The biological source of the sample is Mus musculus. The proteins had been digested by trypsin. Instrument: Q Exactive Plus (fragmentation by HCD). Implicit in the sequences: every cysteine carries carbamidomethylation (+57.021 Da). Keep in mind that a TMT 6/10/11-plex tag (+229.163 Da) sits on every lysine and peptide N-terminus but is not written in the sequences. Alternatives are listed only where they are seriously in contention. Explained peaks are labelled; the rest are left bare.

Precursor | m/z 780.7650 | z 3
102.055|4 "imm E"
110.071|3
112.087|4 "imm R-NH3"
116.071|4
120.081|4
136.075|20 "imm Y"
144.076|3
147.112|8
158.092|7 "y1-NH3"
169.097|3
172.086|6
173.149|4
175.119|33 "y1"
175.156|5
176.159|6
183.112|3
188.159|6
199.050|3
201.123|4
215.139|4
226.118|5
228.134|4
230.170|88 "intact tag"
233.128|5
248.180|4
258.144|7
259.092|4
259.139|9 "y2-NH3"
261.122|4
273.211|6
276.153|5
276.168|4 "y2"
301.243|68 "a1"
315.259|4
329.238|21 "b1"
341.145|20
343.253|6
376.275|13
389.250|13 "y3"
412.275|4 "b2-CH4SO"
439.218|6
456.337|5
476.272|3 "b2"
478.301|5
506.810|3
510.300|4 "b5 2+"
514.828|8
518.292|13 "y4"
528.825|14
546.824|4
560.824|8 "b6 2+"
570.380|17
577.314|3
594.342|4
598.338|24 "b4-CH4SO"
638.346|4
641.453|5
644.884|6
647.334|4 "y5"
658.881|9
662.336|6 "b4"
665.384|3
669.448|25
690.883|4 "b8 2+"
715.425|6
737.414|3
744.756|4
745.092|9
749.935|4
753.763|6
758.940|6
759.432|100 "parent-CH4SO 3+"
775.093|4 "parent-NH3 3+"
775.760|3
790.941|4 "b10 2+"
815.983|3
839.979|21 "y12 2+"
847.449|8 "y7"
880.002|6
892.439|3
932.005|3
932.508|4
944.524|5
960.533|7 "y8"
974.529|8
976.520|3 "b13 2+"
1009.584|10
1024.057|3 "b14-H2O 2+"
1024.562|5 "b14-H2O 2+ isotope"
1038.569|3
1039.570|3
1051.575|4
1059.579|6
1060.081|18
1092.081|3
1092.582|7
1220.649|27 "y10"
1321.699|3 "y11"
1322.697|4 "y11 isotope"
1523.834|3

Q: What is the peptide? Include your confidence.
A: VM(+15.99)ADKTPYLSIEEITR
Estimated confidence: high, 99%

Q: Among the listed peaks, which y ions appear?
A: y1, y2, y3, y4, y5, y7, y8, y10, y11 and y12.